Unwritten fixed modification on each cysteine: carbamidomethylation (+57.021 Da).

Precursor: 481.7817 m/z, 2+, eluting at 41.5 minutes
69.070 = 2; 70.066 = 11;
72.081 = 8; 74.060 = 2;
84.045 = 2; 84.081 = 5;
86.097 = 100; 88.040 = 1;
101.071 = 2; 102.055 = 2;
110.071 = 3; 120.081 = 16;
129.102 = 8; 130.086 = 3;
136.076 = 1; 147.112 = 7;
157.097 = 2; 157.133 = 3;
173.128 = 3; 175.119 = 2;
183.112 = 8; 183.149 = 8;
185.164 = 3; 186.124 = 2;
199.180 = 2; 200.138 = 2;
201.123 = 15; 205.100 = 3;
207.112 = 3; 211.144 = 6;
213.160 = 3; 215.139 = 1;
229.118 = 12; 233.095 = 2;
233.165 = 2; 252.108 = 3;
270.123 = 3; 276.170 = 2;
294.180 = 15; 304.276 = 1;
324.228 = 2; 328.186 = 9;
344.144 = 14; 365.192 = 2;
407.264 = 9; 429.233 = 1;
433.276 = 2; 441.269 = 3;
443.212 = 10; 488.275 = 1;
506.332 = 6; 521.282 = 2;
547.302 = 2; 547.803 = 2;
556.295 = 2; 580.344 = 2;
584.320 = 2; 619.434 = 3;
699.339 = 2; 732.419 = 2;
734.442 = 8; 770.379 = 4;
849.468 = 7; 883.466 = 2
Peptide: LDDIVIFK (secure, 99%)
Modified residues: none
Mass error: +0.4 ppm
Share of listed intensity explained: 71%
Backbone bonds with an ion: 7 of 7
Protein match: Putative heat shock protein 101 (TGGT1_257990, S7UZ38)
Protein positions: 766-773
Taxon: Toxoplasma gondii
Residues the ladder does not order: none
Fragment matches: 147.11 -> y1 | 294.18 -> y2 | 407.26 -> y3 | 506.33 -> y4 | 734.44 -> y6 | 849.47 -> y7 | 229.12 -> b2 | 344.14 -> b3 | 556.30 -> b5 | 129.10 -> y1-18 | 130.09 -> y1-17 | 276.17 -> y2-18 | 201.12 -> a2 | 185.16 -> IV-28 internal | 213.16 -> IV internal | 328.19 -> DIV internal | 441.27 -> DIVI internal | 443.21 -> DDIV internal | 72.08 -> immonium V | 84.08 -> immonium K-17 | 86.10 -> immonium L/I | 88.04 -> immonium D | 120.08 -> immonium F

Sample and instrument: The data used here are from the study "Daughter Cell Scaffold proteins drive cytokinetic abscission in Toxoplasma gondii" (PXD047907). Sample from Toxoplasma gondii GT1. Experimental condition: material: tachyzoites. Digestion enzyme: trypsin. The instrument in this experiment was Q Exactive.